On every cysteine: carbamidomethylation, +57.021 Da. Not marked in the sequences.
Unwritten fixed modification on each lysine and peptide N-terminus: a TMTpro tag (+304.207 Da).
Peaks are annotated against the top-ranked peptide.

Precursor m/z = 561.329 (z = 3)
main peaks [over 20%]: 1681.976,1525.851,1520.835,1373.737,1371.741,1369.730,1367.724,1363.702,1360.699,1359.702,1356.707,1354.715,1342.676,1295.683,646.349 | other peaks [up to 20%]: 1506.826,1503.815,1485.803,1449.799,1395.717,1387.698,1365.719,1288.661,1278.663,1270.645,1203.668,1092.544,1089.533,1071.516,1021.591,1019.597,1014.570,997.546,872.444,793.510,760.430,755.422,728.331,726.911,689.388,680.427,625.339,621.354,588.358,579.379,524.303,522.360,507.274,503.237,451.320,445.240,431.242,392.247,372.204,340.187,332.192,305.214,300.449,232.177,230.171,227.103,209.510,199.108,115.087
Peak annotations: 305.21: cleaved tag; 332.19: b3(2+); 372.20: b4-NH3(2+); 392.25: b1; 445.24: b5(2+); 451.32: y1; 507.27: b2; 522.36: y2; 579.38: y3; 588.36: y8(2+); 646.35: b3-NH3; 680.43: y4; 760.43: b4; 793.51: y5; 872.44: b5-NH3; 1681.98: precursor
Ranked matches:
* SDRPELTGAK - near certain
PTMs: only the fixed ones
Bond coverage: 9 of 9
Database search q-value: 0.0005
Protein match: Electron transfer flavoprotein subunit alpha, mitochondrial (ETFA, P13804)
Protein positions: 207-216
Protein's organism: Homo sapiens
Neutral mass: 1680.965 Da

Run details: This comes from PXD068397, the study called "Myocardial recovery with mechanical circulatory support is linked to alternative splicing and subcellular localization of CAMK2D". In terms of species, the sample is from Homo sapiens. Protease for the digest: trypsin. Spectra were acquired on Q Exactive HF-X. Fragment peaks have been charge-reduced to 1+ wherever their charge could be determined.